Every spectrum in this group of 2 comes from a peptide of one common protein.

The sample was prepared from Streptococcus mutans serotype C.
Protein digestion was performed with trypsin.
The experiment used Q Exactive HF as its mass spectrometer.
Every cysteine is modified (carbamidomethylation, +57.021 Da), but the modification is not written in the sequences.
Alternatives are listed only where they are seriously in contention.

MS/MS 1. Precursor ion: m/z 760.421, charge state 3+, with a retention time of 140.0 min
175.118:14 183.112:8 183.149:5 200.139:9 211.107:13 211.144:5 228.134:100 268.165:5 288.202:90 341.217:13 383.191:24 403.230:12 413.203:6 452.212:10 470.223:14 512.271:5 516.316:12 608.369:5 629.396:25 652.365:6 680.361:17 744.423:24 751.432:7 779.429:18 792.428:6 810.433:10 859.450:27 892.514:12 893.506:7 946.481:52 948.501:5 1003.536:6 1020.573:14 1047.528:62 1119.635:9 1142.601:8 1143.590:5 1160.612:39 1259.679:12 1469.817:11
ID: INIPGIDSPLVLTSDDILDLR, probability 99%
Annotated peaks:
175.118  y_1
183.149  internal IP-CO
200.139  a_2
211.107  b_2-NH3
211.144  internal IP
228.134  b_2
268.165  internal IPG
288.202  y_2
341.217  b_3
383.191  internal PGID
403.230  y_3
413.203  internal IDSP
470.223  internal PGIDS
516.316  y_4
608.369  b_6
629.396  y_5
744.423  y_6
792.428  b_8-H2O
810.433  b_8
859.450  y_7
946.481  y_8
1003.536  b_10-NH3
1020.573  b_10
1047.528  y_9
1119.635  b_11
1142.601  y_10-H2O
1143.590  y_10-NH3
1160.612  y_10
1259.679  y_11
1469.817  y_13

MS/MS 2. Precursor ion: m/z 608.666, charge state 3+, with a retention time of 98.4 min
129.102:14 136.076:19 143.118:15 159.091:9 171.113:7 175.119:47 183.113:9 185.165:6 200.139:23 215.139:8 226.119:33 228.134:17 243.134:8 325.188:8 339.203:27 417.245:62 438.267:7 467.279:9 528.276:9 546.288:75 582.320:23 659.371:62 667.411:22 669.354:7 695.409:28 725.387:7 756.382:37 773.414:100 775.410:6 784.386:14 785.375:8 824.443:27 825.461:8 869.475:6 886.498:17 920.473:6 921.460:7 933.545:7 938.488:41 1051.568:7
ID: VPQLSGLENLNLELER, probability 98%
Annotated peaks:
143.118  internal GL-CO
171.113  internal GL
175.119  y_1
200.139  internal NL-CO
215.139  internal LE-CO
226.119  internal PQ
228.134  internal NL
243.134  internal LE
325.188  b_3
339.203  internal PQL
417.245  y_3
438.267  b_4
528.276  y_4-H2O
546.288  y_4
582.320  b_6
659.371  y_5
667.411  a_7
695.409  b_7
756.382  y_6-NH3
773.414  y_6
824.443  b_8
869.475  y_7-NH3
886.498  y_7
920.473  b_9-H2O
921.460  b_9-NH3
938.488  b_9
1051.568  b_10

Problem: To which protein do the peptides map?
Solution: Dihydrolipoyl dehydrogenase (lpdA, A0AAX1K1Q3).

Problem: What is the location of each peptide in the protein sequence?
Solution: INIPGIDSPLVLTSDDILDLR (267-287), VPQLSGLENLNLELER (386-401).

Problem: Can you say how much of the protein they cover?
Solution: Coverage = 37/581 residues = 6%.